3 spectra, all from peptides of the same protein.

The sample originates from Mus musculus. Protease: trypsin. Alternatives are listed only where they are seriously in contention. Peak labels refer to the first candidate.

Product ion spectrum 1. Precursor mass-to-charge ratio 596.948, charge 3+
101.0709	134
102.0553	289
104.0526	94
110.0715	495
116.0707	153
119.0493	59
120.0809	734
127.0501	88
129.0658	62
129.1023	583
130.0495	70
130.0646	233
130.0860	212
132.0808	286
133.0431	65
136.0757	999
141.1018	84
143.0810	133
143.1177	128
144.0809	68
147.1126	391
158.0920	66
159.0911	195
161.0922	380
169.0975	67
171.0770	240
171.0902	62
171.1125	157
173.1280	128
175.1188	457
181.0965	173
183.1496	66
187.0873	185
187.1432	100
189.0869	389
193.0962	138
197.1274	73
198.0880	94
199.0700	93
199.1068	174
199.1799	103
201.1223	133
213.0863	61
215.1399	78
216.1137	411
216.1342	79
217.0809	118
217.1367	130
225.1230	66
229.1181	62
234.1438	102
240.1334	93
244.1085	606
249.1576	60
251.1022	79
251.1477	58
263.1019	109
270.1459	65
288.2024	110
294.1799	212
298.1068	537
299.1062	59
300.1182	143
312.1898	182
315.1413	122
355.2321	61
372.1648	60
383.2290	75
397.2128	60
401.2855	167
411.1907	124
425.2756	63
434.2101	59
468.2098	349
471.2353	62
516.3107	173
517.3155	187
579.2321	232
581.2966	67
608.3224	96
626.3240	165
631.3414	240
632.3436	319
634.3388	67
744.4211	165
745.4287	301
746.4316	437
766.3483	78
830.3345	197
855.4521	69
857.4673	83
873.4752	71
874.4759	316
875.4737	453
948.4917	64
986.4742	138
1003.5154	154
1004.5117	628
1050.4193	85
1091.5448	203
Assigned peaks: {"147.1126": "y1", "298.1068": "y2", "411.1907": "y3", "468.2098": "y4", "830.3345": "y7", "1050.4193": "y9", "244.1085": "b2", "315.1413": "b3", "626.3240": "b6", "129.1023": "y1-18", "130.0860": "y1-17", "608.3224": "b6-18", "216.1137": "a2", "270.1459": "int. APT", "294.1799": "int. PTL-18", "312.1898": "int. PTL", "383.2290": "int. APTL", "425.2756": "int. PTLI", "101.0709": "imm Q", "104.0526": "imm M", "136.0757": "imm Y", "159.0911": "imm W"}
Plausible peptides:
#1 GWAPTLIGYSM[Oxidation]QGLC[Trioxidation]K [0.90]

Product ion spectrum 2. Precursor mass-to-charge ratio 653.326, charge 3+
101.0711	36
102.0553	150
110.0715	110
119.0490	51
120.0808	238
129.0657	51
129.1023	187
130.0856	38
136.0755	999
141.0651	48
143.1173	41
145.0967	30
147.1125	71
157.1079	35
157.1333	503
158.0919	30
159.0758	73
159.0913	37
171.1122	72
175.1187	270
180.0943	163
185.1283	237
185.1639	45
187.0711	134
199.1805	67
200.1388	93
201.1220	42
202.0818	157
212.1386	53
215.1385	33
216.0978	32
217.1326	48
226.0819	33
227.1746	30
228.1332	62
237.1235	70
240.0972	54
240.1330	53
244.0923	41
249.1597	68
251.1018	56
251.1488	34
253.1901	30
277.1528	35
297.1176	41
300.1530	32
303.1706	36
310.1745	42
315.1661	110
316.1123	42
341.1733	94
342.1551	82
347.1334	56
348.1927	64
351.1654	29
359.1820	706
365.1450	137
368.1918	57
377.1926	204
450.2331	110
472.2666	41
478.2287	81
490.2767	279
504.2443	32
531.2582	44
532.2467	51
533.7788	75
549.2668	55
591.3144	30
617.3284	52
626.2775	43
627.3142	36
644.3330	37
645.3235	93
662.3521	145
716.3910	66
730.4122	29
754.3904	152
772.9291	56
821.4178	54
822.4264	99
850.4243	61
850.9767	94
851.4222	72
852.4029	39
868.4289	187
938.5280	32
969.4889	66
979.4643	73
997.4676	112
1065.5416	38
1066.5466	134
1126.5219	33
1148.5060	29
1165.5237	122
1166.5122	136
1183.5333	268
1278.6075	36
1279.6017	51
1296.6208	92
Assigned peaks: {"175.1187": "y1", "377.1926": "y2", "490.2767": "y3", "754.3904": "y5", "868.4289": "y6", "997.4676": "y7", "1126.5219": "y8", "1183.5333": "y9", "1296.6208": "y10", "185.1283": "b2", "348.1927": "b3", "549.2668": "b5", "662.3521": "b6", "157.1079": "y1-18", "158.0919": "y1-17", "359.1820": "y2-18", "472.2666": "y3-18", "850.4243": "y6-18", "979.4643": "y7-18", "1165.5237": "y9-18", "1166.5122": "y9-17", "1278.6075": "y10-18", "1279.6017": "y10-17", "531.2582": "b5-18", "532.2467": "b5-17", "644.3330": "b6-18", "645.3235": "b6-17", "157.1333": "a2", "143.1173": "int. LG-28", "159.0758": "int. GE-28", "171.1122": "int. LG", "187.0711": "int. GE", "199.1805": "int. IL-28", "200.1388": "int. NI-28", "202.0818": "int. SN", "216.0978": "int. NT", "226.0819": "int. EN-18", "227.1746": "int. IL", "228.1332": "int. NI", "244.0923": "int. EN", "249.1597": "int. LY-28", "251.1018": "int. YS", "277.1528": "int. LY", "300.1530": "int. LGE", "315.1661": "int. SNI", "316.1123": "int. GEE", "347.1334": "int. YSN-18", "365.1450": "int. YSN", "478.2287": "int. LYSN", "102.0553": "imm E", "136.0755": "imm Y", "159.0913": "imm W"}
Plausible peptides:
#1 ALYSNILGEENTYLW[Oxidation]R [0.90]

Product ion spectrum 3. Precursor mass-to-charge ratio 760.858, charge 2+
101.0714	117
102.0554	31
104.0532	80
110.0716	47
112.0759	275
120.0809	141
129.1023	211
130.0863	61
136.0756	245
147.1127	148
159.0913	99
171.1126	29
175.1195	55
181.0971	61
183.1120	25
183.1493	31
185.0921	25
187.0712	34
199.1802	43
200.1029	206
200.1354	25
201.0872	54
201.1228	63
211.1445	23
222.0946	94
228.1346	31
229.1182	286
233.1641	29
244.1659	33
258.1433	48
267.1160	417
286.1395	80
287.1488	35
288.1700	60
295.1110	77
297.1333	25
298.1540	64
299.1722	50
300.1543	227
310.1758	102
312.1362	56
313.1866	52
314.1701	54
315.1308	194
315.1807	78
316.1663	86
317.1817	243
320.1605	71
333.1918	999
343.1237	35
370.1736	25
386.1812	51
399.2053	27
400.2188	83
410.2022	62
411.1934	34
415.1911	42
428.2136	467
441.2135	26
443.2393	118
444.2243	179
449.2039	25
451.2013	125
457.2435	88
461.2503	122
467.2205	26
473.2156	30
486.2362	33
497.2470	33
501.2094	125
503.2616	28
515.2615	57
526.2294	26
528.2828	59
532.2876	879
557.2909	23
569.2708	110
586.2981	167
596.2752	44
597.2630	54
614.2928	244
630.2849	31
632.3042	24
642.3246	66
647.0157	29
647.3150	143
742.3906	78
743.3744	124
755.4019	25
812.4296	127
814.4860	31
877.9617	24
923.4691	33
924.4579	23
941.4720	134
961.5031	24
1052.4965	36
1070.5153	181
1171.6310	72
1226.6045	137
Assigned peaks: {"147.1127": "y1", "310.1758": "y2", "457.2435": "y3", "528.2828": "y4", "642.3246": "y5", "755.4019": "y6", "812.4296": "y7", "941.4720": "y8", "1070.5153": "y9", "1226.6045": "y10", "295.1110": "b2", "451.2013": "b3", "129.1023": "y1-18", "130.0863": "y1-17", "923.4691": "y8-18", "1052.4965": "y9-18", "597.2630": "b10-18^2+", "267.1160": "a2", "299.1722": "int. LNA", "300.1543": "int. EGL", "449.2039": "int. YK[Formyl]E", "102.0554": "imm E", "104.0532": "imm M", "120.0809": "imm F", "136.0756": "imm Y"}
Plausible peptides:
#1 MYK[Formyl]EEGLNAFYK [0.90]

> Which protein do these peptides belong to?
Solute carrier family 25 member 3 (Slc25a3, Q8VEM8).

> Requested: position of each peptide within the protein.
GWAPTLIGYSMQGLCK (117-132), ALYSNILGEENTYLWR (141-156), MYKEEGLNAFYK (202-213).

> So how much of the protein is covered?
44 of 357 residues (12%).